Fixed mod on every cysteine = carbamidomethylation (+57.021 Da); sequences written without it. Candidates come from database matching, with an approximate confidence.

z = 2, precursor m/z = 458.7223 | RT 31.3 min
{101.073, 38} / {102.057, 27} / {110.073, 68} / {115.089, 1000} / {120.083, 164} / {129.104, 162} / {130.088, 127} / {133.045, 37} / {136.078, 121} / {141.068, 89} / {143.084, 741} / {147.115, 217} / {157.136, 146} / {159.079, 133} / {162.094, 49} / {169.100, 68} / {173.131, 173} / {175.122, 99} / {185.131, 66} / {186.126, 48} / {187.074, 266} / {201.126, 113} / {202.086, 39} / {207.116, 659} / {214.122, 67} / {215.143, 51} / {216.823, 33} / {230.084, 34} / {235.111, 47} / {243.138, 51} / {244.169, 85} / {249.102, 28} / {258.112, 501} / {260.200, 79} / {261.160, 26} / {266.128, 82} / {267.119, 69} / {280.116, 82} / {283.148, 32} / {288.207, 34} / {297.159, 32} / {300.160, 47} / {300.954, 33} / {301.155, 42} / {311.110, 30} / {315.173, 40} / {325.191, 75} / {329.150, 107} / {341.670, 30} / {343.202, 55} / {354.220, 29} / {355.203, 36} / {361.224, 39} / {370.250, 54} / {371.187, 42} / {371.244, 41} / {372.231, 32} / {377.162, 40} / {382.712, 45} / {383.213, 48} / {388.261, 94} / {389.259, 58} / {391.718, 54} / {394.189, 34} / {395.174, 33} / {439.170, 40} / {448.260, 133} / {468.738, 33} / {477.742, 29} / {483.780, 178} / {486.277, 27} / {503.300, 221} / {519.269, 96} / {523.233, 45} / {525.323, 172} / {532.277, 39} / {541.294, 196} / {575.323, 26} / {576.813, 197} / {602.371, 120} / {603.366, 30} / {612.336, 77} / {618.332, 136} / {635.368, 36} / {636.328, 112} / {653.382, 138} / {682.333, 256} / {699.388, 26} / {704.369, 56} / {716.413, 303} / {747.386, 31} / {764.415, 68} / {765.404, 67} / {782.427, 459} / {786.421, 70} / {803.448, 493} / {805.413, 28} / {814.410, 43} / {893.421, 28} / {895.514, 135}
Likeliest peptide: SFYM[Oxidation]QPK, probability 80%
Fragment assignments:
- 147.115: y1
- 244.169: y2
- 372.231: y3
- 519.269: y4
- 682.333: y5
- 341.670: y5(2+)
- 235.111: b2
- 129.104: y1-H2O
- 130.088: y1-NH3
- 354.220: y3-H2O
- 355.203: y3-NH3
- 618.332: y5-CH4SO
- 765.404: y6-CH4SO
- 207.116: a2
- 101.073: imm. Q
- 120.083: imm. F
- 136.078: imm. Y

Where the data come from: The sample: material: bacterial cells; medium: meat simulation medium; time: exponential growth phase. Protease: trypsin. Fragmentation was carried out by HCD, with Q Exactive HF-X as the instrument.